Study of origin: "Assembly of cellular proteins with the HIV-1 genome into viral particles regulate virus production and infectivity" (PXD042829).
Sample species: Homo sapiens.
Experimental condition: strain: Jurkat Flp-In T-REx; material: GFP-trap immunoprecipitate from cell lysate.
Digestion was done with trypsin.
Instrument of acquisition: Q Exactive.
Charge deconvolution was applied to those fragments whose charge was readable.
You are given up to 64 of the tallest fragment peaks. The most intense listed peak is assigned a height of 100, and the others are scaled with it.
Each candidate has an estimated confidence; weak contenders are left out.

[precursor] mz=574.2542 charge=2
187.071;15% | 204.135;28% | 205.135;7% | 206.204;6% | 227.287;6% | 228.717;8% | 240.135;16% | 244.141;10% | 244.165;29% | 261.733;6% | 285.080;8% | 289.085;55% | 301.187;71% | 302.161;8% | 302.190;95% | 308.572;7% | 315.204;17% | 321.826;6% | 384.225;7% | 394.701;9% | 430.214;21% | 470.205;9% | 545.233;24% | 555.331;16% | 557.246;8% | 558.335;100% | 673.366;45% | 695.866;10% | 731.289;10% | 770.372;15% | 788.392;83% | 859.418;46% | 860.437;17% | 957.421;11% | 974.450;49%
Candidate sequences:
#1 [+42.0106]-MDADDSRAPK (prob. 99%)
Modified residues: acetylation on the N-terminus | Error: -3.2 ppm | Explained intensity: 57% | Observed mass: 1146.494 Da
Assigned peaks:
244.17  y2
315.20  y3
558.34  y5
673.37  y6
788.39  y7
394.70  y7(2+)
859.42  y8
430.21  y8(2+)
974.45  y9
289.09  b2
770.37  y7-H2O
957.42  y9-NH3
187.07  internal-DA
244.14  internal-SR